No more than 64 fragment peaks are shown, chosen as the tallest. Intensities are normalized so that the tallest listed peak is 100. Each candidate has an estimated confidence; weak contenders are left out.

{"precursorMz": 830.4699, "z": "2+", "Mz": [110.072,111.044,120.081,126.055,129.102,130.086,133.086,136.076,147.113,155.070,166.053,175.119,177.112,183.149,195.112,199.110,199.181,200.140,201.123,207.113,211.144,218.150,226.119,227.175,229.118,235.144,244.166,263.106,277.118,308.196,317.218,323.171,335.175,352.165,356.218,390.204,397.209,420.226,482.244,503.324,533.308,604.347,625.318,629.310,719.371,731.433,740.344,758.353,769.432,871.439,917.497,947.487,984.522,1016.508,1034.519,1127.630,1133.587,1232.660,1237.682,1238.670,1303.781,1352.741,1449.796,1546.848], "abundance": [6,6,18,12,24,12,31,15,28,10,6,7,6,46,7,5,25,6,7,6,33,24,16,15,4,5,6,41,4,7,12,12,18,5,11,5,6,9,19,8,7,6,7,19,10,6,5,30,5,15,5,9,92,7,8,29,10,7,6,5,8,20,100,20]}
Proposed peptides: {"LPPPQPLADIDSVVAK": "very high"}
Mods: none
Elemental formula: C76H126N18O23
Matched intensity: 45%
Bonds covered: 10 of 15
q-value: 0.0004
Annotated peaks:
129.102 → y1-H2O
130.086 → y1-NH3
147.113 → y1
183.149 → a2
200.140 → y2-H2O
201.123 → y2-NH3
211.144 → b2
218.150 → y2
308.196 → b3
317.218 → y3
323.171 → int(PPQ)
397.209 → int(PLAD)
420.226 → int(PPPQ)
503.324 → y5
533.308 → b5
604.347 → int(PPQPLA)
625.318 → int(PLADID)
731.433 → y7
917.497 → y9
1127.630 → y11
1237.682 → y12-H2O
1238.670 → y12-NH3
1352.741 → y13
1449.796 → y14
1546.848 → y15

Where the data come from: Species listed for the study: Spodoptera frugiperda and Trichoplusia ni. Conditions of this sample: strain: Sf21; material: cells; extract: tryptic peptides, high pH reversed-phase prefractionated; method: MaxQuant Andromeda peak list, HCD FTMS. The protease here was trypsin. Fragments with a clear isotope pattern were recalculated as singly charged ions.